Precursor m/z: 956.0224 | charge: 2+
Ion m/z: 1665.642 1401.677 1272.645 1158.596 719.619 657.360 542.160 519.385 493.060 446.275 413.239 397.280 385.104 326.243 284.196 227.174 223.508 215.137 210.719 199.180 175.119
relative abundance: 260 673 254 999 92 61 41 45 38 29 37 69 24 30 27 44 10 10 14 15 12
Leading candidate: IIVAIENPQDIC[+57.0215]VLSAR, probability 0.99
Molecular formula: C83H143N23O26S
Calculated mass: 1910.0295 Da
Mass error: +0.4 ppm
Explained intensity: 79%
Source protein: Small ribosomal subunit protein uS2 (CHLREDRAFT_126059, A8IB25)
Position in protein: 59-75
Protein's organism: Chlamydomonas reinhardtii
Neutral mass: 1910.030 Da
Fragment assignments:
y1	175.119
a2	199.180
b2	227.174
internal IVA	284.196
b3	326.243
b4	397.280
internal VAIE	413.239
y4	446.275
y10	1158.596
y11	1272.645
y12	1401.677

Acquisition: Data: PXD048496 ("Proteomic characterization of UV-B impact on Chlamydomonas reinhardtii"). The sample material stems from Chlamydomonas reinhardtii. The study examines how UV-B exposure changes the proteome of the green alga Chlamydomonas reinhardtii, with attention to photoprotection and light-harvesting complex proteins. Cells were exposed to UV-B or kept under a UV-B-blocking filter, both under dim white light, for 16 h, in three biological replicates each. Proteolytic enzyme: trypsin. Mass spectrometer: Q Exactive HF.